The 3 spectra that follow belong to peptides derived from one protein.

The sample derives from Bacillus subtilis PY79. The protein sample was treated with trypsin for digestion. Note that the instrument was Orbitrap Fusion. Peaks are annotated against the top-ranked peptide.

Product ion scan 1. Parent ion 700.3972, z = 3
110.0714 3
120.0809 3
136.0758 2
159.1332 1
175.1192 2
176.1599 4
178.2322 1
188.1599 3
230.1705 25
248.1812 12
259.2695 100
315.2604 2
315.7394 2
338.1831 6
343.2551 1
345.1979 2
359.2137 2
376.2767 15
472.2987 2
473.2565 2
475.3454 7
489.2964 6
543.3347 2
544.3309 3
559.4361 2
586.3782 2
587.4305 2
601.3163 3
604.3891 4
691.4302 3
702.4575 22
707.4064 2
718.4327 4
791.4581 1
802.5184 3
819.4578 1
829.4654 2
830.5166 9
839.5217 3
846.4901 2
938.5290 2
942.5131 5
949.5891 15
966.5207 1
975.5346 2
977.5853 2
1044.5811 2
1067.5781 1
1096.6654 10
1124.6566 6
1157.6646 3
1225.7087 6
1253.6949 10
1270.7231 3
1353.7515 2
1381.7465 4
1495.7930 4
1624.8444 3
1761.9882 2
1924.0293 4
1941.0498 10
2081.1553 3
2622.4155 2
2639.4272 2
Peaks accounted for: 120.0809 imm F, 230.1705 whole tag, 376.2767 y1, 475.3454 y2, 489.2964 b4++, 559.4361 a1, 586.3782 y3-H2O, 587.4305 b1, 604.3891 y3, 702.4575 b2, 718.4327 y4, 802.5184 a3, 829.4654 y5-NH3, 830.5166 b3, 846.4901 y5, 949.5891 a4, 975.5346 y6, 977.5853 b4, 1096.6654 a5, 1124.6566 b5, 1225.7087 a6, 1253.6949 b6, 1381.7465 b7, 1495.7930 b8, 1624.8444 b9
Best hit: (tmt)-K(tmt)DQFFEQNEVK(tmt) - 0.99

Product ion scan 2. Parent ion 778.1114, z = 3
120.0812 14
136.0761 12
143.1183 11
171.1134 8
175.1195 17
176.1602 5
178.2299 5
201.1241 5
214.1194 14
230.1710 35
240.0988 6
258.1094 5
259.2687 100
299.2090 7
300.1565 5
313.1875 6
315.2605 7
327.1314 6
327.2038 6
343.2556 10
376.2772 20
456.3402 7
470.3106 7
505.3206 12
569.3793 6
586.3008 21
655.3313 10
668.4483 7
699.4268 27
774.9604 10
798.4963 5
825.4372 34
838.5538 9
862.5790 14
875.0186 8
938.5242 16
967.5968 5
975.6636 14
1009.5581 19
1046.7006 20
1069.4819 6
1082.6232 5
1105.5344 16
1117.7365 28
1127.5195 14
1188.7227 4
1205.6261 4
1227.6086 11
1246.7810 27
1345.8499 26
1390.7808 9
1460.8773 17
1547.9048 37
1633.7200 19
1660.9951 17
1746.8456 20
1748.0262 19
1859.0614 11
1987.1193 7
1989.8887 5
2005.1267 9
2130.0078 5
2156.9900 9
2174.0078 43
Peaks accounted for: 120.0812 imm F, 136.0761 imm Y, 175.1195 y1, 230.1710 whole tag, 258.1094 internal-AAD, 300.1565 internal-EGL, 313.1875 internal-AVAA, 470.3106 y4, 569.3793 y5, 655.3313 b3, 668.4483 y6, 825.4372 b5, 838.5538 y8, 938.5242 b6, 967.5968 y9, 1009.5581 b7, 1082.6232 y10
Best hit: (tmt)-FYDIGIAVAADEGLVVPVVR - 0.99

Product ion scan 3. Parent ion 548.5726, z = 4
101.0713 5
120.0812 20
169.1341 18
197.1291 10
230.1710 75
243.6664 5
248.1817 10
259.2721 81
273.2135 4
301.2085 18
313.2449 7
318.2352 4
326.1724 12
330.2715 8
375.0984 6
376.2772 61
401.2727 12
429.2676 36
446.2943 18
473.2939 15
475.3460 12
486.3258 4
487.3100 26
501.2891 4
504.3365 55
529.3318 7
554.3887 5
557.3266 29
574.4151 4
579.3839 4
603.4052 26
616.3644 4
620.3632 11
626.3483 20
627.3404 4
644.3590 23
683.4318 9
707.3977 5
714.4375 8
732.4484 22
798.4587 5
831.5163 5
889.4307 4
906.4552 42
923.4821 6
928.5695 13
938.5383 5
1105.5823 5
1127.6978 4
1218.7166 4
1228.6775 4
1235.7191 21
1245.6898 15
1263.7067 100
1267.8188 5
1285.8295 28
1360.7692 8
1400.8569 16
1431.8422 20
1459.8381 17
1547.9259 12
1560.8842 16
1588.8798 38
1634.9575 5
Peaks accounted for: 101.0713 imm Q, 120.0812 imm F, 169.1341 internal-PV-CO, 197.1291 internal-PV, 230.1710 whole tag, 273.2135 a1, 301.2085 b1, 326.1724 internal-PVE, 376.2772 y1, 401.2727 a2, 429.2676 b2, 473.2939 internal-DK(tmt), 486.3258 y2-H2O, 487.3100 y2-NH3, 504.3365 y2, 529.3318 a3, 554.3887 internal-K(tmt)PV, 557.3266 b3, 603.4052 y3, 616.3644 a4, 620.3632 internal-FDK(tmt), 626.3483 b4-H2O, 644.3590 b4, 683.4318 internal-K(tmt)PVE, 707.3977 internal-SFDK(tmt), 714.4375 y4-H2O, 732.4484 y4, 831.5163 y5, 889.4307 b6-NH3, 906.4552 b6, 928.5695 y6, 1235.7191 a7, 1263.7067 b7, 1267.8188 y7-H2O, 1285.8295 y7, 1360.7692 b8, 1400.8569 y8, 1431.8422 a9, 1459.8381 b9, 1547.9259 y9, 1560.8842 a10, 1588.8798 b10, 1634.9575 y10
Best hit: (tmt)-AQQSFDK(tmt)PVEVQK(tmt) - 0.99

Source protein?
Dihydrolipoyllysine-residue succinyltransferase component of 2-oxoglutarate dehydrogenase complex (odhB, P16263).

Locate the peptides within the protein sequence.
AQQSFDKPVEVQK (179-191), KDQFFEQNEVK (232-242), FYDIGIAVAADEGLVVPVVR (277-296).

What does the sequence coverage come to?
They cover 11% of the protein, 44 of its 417 residues.